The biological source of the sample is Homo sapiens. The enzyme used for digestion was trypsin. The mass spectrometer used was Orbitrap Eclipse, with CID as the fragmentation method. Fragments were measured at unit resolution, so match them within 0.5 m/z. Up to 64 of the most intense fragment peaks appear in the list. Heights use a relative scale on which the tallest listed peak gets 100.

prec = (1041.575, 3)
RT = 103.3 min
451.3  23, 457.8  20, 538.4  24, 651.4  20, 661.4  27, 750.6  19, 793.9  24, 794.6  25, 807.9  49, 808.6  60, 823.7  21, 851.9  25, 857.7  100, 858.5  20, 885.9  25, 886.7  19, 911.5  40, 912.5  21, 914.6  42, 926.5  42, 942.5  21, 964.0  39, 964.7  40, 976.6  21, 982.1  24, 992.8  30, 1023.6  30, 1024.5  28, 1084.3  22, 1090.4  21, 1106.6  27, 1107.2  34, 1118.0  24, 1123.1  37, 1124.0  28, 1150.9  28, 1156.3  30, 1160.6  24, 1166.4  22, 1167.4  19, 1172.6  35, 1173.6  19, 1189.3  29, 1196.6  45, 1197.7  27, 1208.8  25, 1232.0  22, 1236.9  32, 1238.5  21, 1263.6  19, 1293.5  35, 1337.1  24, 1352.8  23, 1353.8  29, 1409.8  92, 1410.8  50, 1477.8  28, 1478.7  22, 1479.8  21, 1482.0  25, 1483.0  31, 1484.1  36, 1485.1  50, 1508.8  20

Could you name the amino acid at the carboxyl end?
Lysine (K).

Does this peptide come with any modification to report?
Yes. What should be reported: a TMTpro tag on the N-terminus and a TMTpro tag on K25.

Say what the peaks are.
{"451.3": "y1", "538.4": "y2", "651.4": "y3", "911.5": "y5", "1196.6": "y8", "1352.8": "y10", "1409.8": "y11", "1508.8": "y12", "823.7": "y13 2+", "851.9": "y14 2+", "982.1": "y16 2+", "1232.0": "y21 2+", "661.4": "b4", "1160.6": "b9", "1477.8": "b12", "807.9": "b13 2+", "857.7": "b14 2+", "885.9": "b15 2+", "914.6": "b16 2+", "964.0": "b17 2+", "992.8": "b18 2+", "1106.6": "b20 2+", "1172.6": "b21 2+", "1236.9": "b22 2+", "1293.5": "b23 2+", "1337.1": "b24 2+", "912.5": "y5 isotope", "1197.7": "y8 isotope", "1410.8": "y11 isotope", "1478.7": "b12 isotope"}

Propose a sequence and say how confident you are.
(tmtpro)-LGADVTAVEFLGHVGGVGIDMEISK(tmtpro)
Match probability: 0.99

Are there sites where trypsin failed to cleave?
None were missed.

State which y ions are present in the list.
y1, y2, y3, y5, y8, y10, y11, y12, y13, y14, y16 and y21.

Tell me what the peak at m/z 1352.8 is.
m/z 1352.8 represents y10, namely the last 10 residues (GVGIDMEISK), charge 1+.

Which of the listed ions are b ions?
b4, b9, b12, b13, b14, b15, b16, b17, b18, b20, b21, b22, b23 and b24.